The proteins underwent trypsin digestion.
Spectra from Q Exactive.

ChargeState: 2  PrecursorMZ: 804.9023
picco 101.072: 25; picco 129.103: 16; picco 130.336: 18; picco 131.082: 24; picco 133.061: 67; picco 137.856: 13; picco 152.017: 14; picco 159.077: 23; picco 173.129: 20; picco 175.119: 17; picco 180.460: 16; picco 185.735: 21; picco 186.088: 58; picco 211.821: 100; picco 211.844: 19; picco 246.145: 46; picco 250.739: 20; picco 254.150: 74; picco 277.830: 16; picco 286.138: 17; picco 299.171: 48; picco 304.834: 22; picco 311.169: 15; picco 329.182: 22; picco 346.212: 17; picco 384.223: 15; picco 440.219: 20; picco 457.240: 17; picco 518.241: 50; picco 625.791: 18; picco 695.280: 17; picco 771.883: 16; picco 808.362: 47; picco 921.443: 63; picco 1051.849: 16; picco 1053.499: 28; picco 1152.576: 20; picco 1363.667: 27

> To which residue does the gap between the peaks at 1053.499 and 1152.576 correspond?
The spacing comes out at 99.077. That corresponds to valine (V), residue mass 99.068.

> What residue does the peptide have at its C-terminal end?
Residue: asparagine (N).

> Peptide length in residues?
The peptide is 15 residues long.

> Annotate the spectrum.
133.061 y1 +N, 246.145 y2 +I, 1053.499 y9, 1152.576 y10 +V, 159.077 b2 +AS, 329.182 b4 +IG, 457.240 b5 +Q, 625.791 b12^2, 1363.667 b13 +L, 518.241 y9-H2O^2, 254.150 b3-H2O, 311.169 b4-H2O, 440.219 b5-NH3, 131.082 a2, 186.088 internal GQ, 299.171 internal IGQ, 101.072 Q immonium

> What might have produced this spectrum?
1. ASIGQVGNEQHELIN (confidence 0.99)

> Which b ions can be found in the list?
b2, b4, b5, b12 and b13.